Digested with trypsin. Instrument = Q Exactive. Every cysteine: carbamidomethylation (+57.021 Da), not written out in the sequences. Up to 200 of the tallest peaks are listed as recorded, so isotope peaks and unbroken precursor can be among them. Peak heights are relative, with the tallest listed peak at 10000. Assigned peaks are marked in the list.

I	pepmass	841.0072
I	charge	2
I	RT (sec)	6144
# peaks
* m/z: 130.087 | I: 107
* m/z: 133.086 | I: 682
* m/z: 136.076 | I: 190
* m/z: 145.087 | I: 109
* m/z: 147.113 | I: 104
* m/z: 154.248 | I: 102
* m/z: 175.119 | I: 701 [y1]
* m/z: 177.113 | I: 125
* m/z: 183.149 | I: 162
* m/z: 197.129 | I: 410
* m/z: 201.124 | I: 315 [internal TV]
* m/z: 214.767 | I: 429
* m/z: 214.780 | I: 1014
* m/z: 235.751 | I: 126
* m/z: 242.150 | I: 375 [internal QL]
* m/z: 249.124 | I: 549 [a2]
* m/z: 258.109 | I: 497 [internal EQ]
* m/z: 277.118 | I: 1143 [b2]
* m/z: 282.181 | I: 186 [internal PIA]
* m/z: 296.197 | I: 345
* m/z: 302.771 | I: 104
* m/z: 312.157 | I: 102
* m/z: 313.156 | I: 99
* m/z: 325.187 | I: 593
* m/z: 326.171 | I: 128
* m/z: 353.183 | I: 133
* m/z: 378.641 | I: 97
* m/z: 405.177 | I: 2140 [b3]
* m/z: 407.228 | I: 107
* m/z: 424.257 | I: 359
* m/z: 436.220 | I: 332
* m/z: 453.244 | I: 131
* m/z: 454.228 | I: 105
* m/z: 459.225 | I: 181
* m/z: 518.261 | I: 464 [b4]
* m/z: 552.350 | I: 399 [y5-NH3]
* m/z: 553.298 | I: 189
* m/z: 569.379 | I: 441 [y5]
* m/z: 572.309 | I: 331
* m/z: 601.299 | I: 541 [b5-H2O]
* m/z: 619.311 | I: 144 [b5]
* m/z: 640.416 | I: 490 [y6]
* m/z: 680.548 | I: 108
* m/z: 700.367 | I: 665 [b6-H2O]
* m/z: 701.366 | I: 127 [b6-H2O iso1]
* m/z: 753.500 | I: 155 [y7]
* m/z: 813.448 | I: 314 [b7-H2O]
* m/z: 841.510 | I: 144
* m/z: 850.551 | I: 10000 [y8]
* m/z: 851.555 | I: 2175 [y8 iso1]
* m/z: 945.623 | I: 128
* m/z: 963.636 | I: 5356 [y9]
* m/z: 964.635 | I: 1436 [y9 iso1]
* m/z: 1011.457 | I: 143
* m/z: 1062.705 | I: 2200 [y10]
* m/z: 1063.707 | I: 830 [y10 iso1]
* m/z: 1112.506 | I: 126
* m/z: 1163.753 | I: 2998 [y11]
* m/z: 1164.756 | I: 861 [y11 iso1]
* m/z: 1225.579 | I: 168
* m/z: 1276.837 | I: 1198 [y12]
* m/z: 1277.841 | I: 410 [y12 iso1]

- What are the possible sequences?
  {"FEQLTVLPIAPLLAR": 0.99}

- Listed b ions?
  b2, b3, b4 and b5.